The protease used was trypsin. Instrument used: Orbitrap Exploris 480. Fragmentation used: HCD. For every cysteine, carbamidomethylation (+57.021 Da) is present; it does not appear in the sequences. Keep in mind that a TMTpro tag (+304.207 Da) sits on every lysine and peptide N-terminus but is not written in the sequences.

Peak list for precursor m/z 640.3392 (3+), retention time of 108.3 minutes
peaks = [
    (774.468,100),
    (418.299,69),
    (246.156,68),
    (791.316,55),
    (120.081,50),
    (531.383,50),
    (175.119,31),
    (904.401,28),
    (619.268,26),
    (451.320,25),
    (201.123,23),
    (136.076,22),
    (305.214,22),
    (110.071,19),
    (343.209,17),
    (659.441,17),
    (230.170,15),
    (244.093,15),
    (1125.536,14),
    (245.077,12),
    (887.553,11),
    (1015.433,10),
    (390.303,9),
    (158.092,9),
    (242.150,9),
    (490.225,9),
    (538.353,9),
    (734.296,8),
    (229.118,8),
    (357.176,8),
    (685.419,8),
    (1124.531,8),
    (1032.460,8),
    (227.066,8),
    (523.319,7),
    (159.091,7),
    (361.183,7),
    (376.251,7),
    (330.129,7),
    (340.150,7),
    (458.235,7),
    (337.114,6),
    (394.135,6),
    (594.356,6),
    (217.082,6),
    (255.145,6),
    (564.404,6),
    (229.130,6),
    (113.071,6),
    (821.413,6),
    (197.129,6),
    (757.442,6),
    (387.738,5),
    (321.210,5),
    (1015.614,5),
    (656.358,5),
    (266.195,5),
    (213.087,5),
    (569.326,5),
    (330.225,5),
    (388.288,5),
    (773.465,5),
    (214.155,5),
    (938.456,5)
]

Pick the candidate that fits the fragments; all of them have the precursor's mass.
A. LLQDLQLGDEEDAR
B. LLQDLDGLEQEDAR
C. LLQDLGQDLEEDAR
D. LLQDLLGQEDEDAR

A.

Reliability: very strong
Labelled peaks:
m/z 158.092: y1-NH3
m/z 175.119: y1
m/z 201.123: internal DL-CO
m/z 214.155: internal LQ-CO
m/z 217.082: internal DE-CO
m/z 227.066: internal DE-H2O
m/z 229.118: internal DL
m/z 229.130: y2-NH3
m/z 242.150: internal LQ
m/z 244.093: internal QD
m/z 245.077: internal DE
m/z 246.156: y2
m/z 305.214: tag ion
m/z 357.176: internal LQD
m/z 361.183: y3
m/z 390.303: a1
m/z 418.299: b1
m/z 490.225: y4
m/z 531.383: b2
m/z 619.268: y5
m/z 659.441: b3
m/z 734.296: y6
m/z 757.442: b4-NH3
m/z 774.468: b4
m/z 791.316: y7
m/z 887.553: b5
m/z 904.401: y8
m/z 1015.433: y9-NH3
m/z 1015.614: b6
m/z 1032.460: y9